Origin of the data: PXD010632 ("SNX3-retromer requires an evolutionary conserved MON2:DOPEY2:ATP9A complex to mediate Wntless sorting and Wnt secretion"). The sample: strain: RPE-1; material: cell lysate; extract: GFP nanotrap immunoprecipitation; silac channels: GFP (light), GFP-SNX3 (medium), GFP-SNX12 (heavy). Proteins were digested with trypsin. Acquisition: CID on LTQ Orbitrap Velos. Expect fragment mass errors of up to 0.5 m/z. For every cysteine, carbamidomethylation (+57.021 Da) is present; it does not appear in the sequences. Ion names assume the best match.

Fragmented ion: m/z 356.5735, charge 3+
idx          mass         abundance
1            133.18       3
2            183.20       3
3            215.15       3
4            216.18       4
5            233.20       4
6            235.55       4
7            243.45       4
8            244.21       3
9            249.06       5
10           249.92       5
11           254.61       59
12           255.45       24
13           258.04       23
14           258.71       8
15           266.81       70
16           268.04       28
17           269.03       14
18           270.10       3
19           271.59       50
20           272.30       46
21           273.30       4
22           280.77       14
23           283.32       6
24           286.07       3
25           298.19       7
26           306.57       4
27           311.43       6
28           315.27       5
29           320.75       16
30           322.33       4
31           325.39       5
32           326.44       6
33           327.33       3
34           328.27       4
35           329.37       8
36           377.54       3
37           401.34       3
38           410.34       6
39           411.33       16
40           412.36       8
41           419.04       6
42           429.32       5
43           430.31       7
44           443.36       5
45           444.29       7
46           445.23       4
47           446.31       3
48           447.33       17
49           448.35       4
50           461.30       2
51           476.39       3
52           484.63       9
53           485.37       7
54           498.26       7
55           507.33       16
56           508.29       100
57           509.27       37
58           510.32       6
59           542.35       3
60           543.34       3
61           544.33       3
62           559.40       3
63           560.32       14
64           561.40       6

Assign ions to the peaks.
| m/z | ion |
|---|---|
| 298.19 | y2 +FK[+4.0251] |
| 411.33 | y3 +I |
| 508.29 | y4 +P |
| 254.61 | y4^2+ |
| 484.63 | y8^2+ |
| 447.33 | b4 |
| 560.32 | b5 +L |
| 280.77 | b5^2+ |
| 329.37 | b6^2+ +P |
| 448.35 | b4 13C |
| 509.27 | y4 13C |
| 561.40 | b5 13C |

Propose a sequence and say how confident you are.
VK[+4.0251]TNLPIFK[+4.0251]
Reliability: firm, 99%
Lower-ranked matches: none found